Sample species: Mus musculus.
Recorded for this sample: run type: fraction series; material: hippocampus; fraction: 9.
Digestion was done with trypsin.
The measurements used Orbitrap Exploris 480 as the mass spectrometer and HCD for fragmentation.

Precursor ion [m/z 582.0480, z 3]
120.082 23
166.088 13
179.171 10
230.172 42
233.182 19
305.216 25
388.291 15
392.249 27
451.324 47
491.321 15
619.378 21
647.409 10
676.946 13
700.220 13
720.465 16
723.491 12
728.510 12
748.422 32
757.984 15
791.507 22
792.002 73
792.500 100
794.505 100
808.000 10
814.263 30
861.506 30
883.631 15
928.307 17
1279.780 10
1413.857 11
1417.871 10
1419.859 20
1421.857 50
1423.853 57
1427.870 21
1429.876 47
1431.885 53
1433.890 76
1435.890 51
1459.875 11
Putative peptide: [+304.2071]-SVQEIK[+304.2071]K[+304.2071]
Assignment confidence: 98%
Mods: a TMTpro tag on the N-terminus, a TMTpro tag on K6 and a TMTpro tag on K7
Molecular formula: C60[13C]21H141N13[15N]6O21
Bonds covered: 6 of 6
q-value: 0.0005
Protein's organism: Mus musculus
Marked peaks:
120.082 23 ?
166.088 13 ?
179.171 10 ?
230.172 42 ?
233.182 19 ?
305.216 25 intact tag
388.291 15 ?
392.249 27 b1
451.324 47 y1
491.321 15 b2
619.378 21 b3
647.409 10 b6^2
676.946 13 y6^2
700.220 13 ?
720.465 16 ?
723.491 12 ?
728.510 12 ?
748.422 32 b4
757.984 15 ?
791.507 22 ?
792.002 73 ?
792.500 100 ?
794.505 100 ?
808.000 10 ?
814.263 30 ?
861.506 30 b5
883.631 15 y2
928.307 17 ?
1279.780 10 ?
1413.857 11 ?
1417.871 10 ?
1419.859 20 ?
1421.857 50 ?
1423.853 57 ?
1427.870 21 ?
1429.876 47 ?
1431.885 53 ?
1433.890 76 ?
1435.890 51 ?
1459.875 11 ?